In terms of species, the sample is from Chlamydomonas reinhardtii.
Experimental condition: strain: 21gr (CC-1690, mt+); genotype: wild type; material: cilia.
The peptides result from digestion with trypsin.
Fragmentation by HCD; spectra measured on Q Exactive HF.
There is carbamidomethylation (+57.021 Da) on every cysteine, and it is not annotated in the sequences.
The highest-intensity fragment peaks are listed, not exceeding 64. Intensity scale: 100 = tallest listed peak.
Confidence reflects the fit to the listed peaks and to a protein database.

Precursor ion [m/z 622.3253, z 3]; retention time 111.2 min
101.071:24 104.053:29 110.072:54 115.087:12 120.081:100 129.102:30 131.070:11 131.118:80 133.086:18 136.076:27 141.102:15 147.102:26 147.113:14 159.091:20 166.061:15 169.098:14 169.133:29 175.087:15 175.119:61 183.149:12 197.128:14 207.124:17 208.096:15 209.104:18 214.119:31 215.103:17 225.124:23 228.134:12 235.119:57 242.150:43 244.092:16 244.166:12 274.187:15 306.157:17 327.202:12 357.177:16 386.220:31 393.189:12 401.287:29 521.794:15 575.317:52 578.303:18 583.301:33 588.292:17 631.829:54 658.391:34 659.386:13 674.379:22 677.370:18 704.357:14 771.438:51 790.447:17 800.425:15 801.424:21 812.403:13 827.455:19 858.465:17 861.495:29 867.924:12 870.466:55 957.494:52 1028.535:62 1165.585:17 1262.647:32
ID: LQDVFPHASPDAADLLR
Estimated confidence: near certain
Mass error: +3.3 ppm | Bond coverage: 10 of 16 | From protein: Mitogen-activated protein kinase (CHLRE_13g607300v5, A0A2K3D1L5) | Precursor neutral mass: 1863.954 Da | Residues the ladder does not order: L1-Q2, V4-F5, P10-D11, A12-D14
Labelled peaks:
immonium Q: 101.071
immonium H: 110.072
immonium F: 120.081
y1: 175.119
internal-PH-CO: 207.124
internal-HA: 209.104
internal-DV: 215.103
b2-NH3: 225.124
internal-PH: 235.119
b2: 242.150
internal-QD: 244.092
internal-PHA: 306.157
b3: 357.177
internal-PHAS: 393.189
y3: 401.287
y11^2: 583.301
y12^2: 631.829
y6: 658.391
y15^2: 812.403
y16-NH3^2: 867.924
y8: 870.466
y9: 957.494
y10: 1028.535
y11: 1165.585
y12: 1262.647